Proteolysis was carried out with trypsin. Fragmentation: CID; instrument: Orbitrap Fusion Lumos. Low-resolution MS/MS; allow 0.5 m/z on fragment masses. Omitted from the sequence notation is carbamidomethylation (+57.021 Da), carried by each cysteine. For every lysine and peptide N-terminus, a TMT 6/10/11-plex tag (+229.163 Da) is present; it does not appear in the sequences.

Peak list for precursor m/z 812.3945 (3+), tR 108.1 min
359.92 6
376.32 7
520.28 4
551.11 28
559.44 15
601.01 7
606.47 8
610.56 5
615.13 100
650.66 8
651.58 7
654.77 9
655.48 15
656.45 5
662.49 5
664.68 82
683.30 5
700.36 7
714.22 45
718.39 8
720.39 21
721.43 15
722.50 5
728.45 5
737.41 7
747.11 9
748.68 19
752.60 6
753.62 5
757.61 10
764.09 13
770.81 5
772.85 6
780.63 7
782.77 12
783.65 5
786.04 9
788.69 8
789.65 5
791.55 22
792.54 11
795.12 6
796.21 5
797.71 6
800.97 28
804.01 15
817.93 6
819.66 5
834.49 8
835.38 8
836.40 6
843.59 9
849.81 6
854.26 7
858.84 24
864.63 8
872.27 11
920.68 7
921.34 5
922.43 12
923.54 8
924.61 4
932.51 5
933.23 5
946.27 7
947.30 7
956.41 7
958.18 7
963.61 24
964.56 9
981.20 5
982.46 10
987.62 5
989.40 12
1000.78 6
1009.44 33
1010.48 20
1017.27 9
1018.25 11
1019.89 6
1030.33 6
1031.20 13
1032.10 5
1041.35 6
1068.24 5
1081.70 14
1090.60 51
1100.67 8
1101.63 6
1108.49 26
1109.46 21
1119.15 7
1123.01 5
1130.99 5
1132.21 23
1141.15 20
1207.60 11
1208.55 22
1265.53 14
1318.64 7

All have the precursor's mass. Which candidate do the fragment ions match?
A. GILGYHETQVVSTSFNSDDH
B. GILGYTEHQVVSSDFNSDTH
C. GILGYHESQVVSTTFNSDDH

B fits best.

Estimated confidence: high
Assigned peaks: {"551.11": "b8^2", "615.13": "b9^2", "655.48": "b10-H2O^2", "664.68": "b10^2", "714.22": "b11^2", "720.39": "y6", "748.68": "b12-H2O^2", "757.61": "b12^2", "800.97": "b13^2", "834.49": "b6", "835.38": "y7", "836.40": "y7 13C", "858.84": "b14^2", "922.43": "y8", "923.54": "y8 13C", "963.61": "b7", "964.56": "b7 13C", "989.40": "b16^2", "1009.44": "y9", "1010.48": "y9 13C", "1100.67": "b8", "1101.63": "b8 13C", "1108.49": "y10", "1109.46": "y10 13C", "1207.60": "y11"}